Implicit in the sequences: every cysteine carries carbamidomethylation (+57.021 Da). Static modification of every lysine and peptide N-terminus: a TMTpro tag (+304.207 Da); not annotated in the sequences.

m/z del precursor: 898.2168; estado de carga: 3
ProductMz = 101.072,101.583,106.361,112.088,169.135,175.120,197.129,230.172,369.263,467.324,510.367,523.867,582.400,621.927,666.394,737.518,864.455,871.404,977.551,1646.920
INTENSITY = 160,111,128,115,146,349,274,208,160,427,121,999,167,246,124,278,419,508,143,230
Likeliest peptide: KPVIPVVSSTVLPSTYQIR
Match probability: 90%
Modifications: only the fixed ones; Molecular formula: C112[13C]14H212N26[15N]4O33; Monoisotopic mass: 2691.6184 Da; Backbone bonds with an ion: 7 of 18; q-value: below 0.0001; Protein match: Phosphoinositide 3-kinase regulatory subunit 4 (Pik3r4, Q8VD65); Residues: 918-936; Measured neutral mass: 2691.629 Da; Order not fixed by the main ion series: P2-V3, P5-V6, V7-V11, P13-I18
Annotated peaks:
ion	m/z
Q immonium	101.072
R-NH3 immonium	112.088
int. PV-CO	169.135
y1	175.120
int. PV	197.129
b1++	369.263
b3++	467.324
b4++	523.867
b6++	621.927
b1	737.518
y7	864.455
y8	977.551
y15	1646.920

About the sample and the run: Sample organism: Mus musculus. Recorded for this sample: material: medial prefrontal cortex. For digestion, trypsin was used. The mass spectrometer used for acquisition was Orbitrap Fusion Lumos.